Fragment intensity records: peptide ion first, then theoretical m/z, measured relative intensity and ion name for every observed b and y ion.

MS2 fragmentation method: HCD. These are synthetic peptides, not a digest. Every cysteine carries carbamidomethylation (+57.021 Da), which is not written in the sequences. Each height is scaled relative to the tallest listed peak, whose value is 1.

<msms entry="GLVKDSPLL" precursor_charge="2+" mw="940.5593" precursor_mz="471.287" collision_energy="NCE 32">
<mz>600.335 132.102 810.472 171.113 771.461 672.393 513.303 349.198 697.388 342.239 270.181 245.186 300.671 398.276 429.271 544.298</mz>
<height>1.00 0.48 0.19 0.14 0.14 0.08 0.07 0.07 0.06 0.04 0.04 0.04 0.02 0.02 0.01 0.01</height>
<ion>"b6" "y1" "b8" "b2" "y7" "y6" "b5" "b7(2+)" "b7" "y3" "b3" "y2" "b6(2+)" "b4" "y4" "y5"</ion>
</msms>

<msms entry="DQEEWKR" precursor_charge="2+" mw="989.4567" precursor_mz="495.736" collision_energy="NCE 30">
<mz>747.378 244.093 175.119 618.336 438.222 489.293 303.214</mz>
<height>1.00 0.55 0.53 0.41 0.33 0.22 0.10</height>
<ion>"y5" "b2" "y1" "y4" "y6(2+)" "y3" "y2"</ion>
</msms>

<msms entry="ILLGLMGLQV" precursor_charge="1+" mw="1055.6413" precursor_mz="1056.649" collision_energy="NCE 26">
<mz>698.427 811.511 939.570 397.281 641.405 547.291 510.365 830.480 246.145 660.375 717.396 340.259</mz>
<height>1.00 0.57 0.54 0.41 0.35 0.34 0.33 0.24 0.14 0.11 0.09 0.08</height>
<ion>"b7" "b8" "b9" "b4" "b6" "y5" "b5" "y8" "y2" "y6" "y7" "b3"</ion>
</msms>

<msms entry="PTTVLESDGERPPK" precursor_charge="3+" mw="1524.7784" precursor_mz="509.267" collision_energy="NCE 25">
<mz>664.346 714.870 564.288 199.108 613.822 443.225 171.113 342.195 507.746 399.224 885.442 512.308 683.383 593.291 641.350 249.163 341.218 399.709 626.362 798.410 843.409 147.113 641.817 300.155 1014.485 313.685 1127.569 690.344 497.319</mz>
<height>1.00 0.74 0.30 0.25 0.24 0.23 0.21 0.19 0.13 0.11 0.10 0.09 0.09 0.08 0.07 0.07 0.07 0.06 0.06 0.06 0.04 0.04 0.04 0.04 0.03 0.03 0.03 0.02 0.02</height>
<ion>"y12(2+)" "y13(2+)" "y10(2+)" "b2" "y11(2+)" "y8(2+)" "y3(2+)" "y6(2+)" "y9(2+)" "b4" "y8" "b5" "y6" "b11(2+)" "b6" "y4(2+)" "y3" "y7(2+)" "y5" "y7" "b8" "y1" "b12(2+)" "b3" "y9" "y5(2+)" "y10" "b13(2+)" "y4"</ion>
</msms>

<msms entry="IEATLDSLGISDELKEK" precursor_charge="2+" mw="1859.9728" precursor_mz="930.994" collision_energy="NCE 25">
<mz>1018.542 809.930 1333.685 1218.658 848.436 774.412 415.219 243.134 874.452 643.330 1446.769 1131.626 314.171 961.520 404.250 646.377 276.155 843.446 1618.853 900.467 730.362 528.303 723.888 1547.816 517.334 761.404 1013.551 147.113 1215.610 667.346 1714.875 1457.737 857.941 1344.653 1585.832</mz>
<height>1.00 0.78 0.59 0.51 0.50 0.35 0.29 0.28 0.26 0.25 0.24 0.24 0.19 0.19 0.16 0.16 0.16 0.14 0.13 0.13 0.12 0.11 0.11 0.09 0.09 0.08 0.08 0.07 0.06 0.06 0.05 0.05 0.04 0.03 0.03</height>
<ion>"y9" "y15(2+)" "y12" "y11" "y7" "y14(2+)" "b4" "b2" "y16(2+)" "b6" "y13" "y10" "b3" "y8" "y3" "y5" "y2" "b8" "y15" "b9" "b7" "b5" "y13(2+)" "y14" "y4" "y6" "b10" "y1" "b12" "y12(2+)" "b16" "b14" "b16(2+)" "b13" "b15"</ion>
</msms>